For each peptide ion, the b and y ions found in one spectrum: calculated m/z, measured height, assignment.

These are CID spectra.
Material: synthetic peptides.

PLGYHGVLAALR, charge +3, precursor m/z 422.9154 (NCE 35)
211.1441 10 b2
268.1656 2 b3
272.1843 4 y5^2
284.6476 20 b5^2
313.1583 33 b6^2
321.7185 2 y6^2
350.2292 3 y7^2
359.2401 11 y3
362.6925 44 b7^2
430.2773 20 y4
431.2289 8 b4
454.7531 4 b9^2
490.2716 2 b10^2
500.2903 2 y9^2
528.8011 100 y10^2
543.3613 56 y5
568.2878 10 b5
585.3431 40 y11^2
625.3093 6 b6
642.4297 8 y6
699.4512 18 y7
724.3777 5 b7

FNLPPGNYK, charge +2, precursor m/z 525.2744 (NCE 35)
262.1186 46 b2
310.1761 1 y2
338.1767 2 y6^2
375.2027 35 b3
394.7187 4 y7^2
472.2554 2 b4
578.2933 7 y5
675.3461 100 y6
740.3726 2 b7
788.4301 22 y7
903.4359 1 b8

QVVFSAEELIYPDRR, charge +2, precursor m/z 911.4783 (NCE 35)
327.2027 4 b3
331.2201 100 y2
466.7693 5 y7^2
474.2711 2 b4
531.2905 16 y8^2
543.2997 14 y4
561.3031 4 b5
595.8118 3 y9^2
631.3304 10 y10^2
632.3402 3 b6
674.8464 10 y11^2
706.3631 15 y5
748.3806 21 y12^2
761.3828 9 b7
797.9149 17 y13^2
819.4471 11 y6
824.4225 8 b14^2
847.4490 12 y14^2
890.4254 32 b8
932.5312 14 y7
1003.5095 23 b9
1061.5739 21 y8
1116.5935 34 b10
1190.6165 4 y9
1261.6536 13 y10
1279.6569 25 b11
1348.6855 3 y11
1491.7366 8 b13
1495.7540 2 y12
1594.8224 2 y13
1647.8376 15 b14

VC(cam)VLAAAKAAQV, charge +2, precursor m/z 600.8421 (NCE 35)
246.1448 9 y2
260.1064 16 b2
317.1819 2 y3
359.1747 20 b3
388.2191 4 y4
442.7548 3 b9^2
471.2926 3 y10^2
472.2588 15 b4
478.2733 6 b10^2
516.3140 23 y5
542.3026 100 b11^2
543.2960 25 b5
551.3079 5 y11^2
587.3511 22 y6
614.3331 18 b6
658.3882 35 y7
685.3702 29 b7
729.4254 36 y8
813.4651 9 b8
842.5094 31 y9
884.5023 10 b9
941.5778 23 y10
955.5394 37 b10
1083.5979 3 b11

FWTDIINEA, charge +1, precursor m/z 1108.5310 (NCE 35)
334.1550 1 b2
550.2296 5 b4
559.3086 2 y5
663.3137 24 b5
674.3356 3 y6
775.3832 9 y7
776.3978 42 b6
890.4407 16 b7
961.4625 1 y8
1019.4833 100 b8